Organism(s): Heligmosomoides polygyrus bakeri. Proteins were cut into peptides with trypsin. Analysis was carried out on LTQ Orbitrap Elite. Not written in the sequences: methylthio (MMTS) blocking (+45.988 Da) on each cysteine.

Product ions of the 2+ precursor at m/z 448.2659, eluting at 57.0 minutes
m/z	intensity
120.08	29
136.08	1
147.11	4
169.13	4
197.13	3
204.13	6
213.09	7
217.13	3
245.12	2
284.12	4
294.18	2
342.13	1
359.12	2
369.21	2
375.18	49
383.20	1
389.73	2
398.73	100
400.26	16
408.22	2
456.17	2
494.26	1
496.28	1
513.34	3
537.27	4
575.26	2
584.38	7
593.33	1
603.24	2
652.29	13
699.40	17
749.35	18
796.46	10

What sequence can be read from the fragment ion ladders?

The precursor, m/z 448.2659 with charge state 2+, has neutral mass 894.517 Da.

Series: y; read from: C-terminus; start: water plus a proton (19.018):
y1 147.11: +128.09 = K
y2 204.13: +57.02 = G
y4 400.26: +196.13 = maybe P + V; order not shown
y5 513.34: +113.08 = L/I
y6 584.38: +71.04 = A
y7 699.40: +115.02 = D
y8 796.46: +97.06 = P
From the last y ion to the intact peptide (MH+): 99.06 = V

In the b series, reading runs from the N-terminus and begins at a proton (1.007):
b2 197.13: +196.12 = maybe P + V; order not shown
b ion 496.28: +299.15 = maybe L/I + W; order not shown
b ion 593.33: +97.05 = P
From the last b ion to the whole peptide (MH+, less water): 284.18 = maybe K + R; order not shown

Across the two ladders, b 593.33 to the complement of y 204.13: 99.07 = V

Peptide match VPDALPVGK; calc. mass 894.517 Da. These steps cannot tell L from I.

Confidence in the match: 0.99
Peak assignments:
147.11 → y1
204.13 → y2
400.26 → y4
513.34 → y5
584.38 → y6
699.40 → y7
796.46 → y8
398.73 → y8 2+
197.13 → b2
496.28 → b5
593.33 → b6
389.73 → y8-H2O 2+
169.13 → a2
213.09 → internal PD
284.12 → internal PDA
494.26 → internal PDALP